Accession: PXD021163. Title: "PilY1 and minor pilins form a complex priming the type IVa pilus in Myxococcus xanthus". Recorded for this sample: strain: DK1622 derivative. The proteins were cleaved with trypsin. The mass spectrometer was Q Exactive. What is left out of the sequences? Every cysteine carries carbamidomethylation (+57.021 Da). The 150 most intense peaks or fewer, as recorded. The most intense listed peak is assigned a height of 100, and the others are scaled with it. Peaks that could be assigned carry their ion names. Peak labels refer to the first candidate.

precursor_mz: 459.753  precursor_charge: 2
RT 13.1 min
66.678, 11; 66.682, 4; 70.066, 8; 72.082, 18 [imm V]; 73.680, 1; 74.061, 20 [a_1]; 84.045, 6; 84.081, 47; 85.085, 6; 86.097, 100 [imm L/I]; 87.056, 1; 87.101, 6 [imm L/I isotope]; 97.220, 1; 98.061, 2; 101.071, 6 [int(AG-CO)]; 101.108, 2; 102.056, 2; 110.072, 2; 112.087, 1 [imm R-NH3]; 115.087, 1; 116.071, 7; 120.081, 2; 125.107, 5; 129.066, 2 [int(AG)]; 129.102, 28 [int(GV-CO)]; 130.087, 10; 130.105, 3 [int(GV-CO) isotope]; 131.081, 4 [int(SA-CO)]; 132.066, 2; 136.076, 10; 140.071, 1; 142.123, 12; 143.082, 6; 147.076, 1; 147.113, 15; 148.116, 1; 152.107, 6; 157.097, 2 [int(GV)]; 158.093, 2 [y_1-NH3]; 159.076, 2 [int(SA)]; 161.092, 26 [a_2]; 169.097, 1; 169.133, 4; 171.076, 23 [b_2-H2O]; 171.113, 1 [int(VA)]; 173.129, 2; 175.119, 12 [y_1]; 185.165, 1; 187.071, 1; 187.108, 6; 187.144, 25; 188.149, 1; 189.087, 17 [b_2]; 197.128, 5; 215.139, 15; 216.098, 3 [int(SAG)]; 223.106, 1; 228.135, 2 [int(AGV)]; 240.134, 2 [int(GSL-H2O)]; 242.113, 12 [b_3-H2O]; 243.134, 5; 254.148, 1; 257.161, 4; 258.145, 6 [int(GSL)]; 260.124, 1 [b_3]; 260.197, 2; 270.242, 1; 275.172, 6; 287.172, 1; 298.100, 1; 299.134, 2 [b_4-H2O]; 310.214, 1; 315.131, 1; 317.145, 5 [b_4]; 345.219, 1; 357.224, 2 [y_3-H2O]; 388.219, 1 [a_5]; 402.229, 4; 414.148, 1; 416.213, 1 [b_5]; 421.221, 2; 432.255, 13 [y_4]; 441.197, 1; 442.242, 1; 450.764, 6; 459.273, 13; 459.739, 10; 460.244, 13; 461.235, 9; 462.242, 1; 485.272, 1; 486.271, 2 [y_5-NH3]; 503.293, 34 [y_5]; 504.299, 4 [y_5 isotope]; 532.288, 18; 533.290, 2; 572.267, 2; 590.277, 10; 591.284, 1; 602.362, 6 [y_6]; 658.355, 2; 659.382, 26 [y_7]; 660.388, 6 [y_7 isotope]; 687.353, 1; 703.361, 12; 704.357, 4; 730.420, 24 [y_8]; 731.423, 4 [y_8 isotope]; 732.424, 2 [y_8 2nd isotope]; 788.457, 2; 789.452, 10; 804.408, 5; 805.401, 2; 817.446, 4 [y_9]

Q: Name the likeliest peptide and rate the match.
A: TSAGVAGSLR
ID confidence: 99%
Looks chimeric with: LTIEGEQK [z=2] - y_1 147.113, b_2 215.139, y_2 275.172, y_4 461.235, y_5 590.277, y_6 703.361, y_7 804.408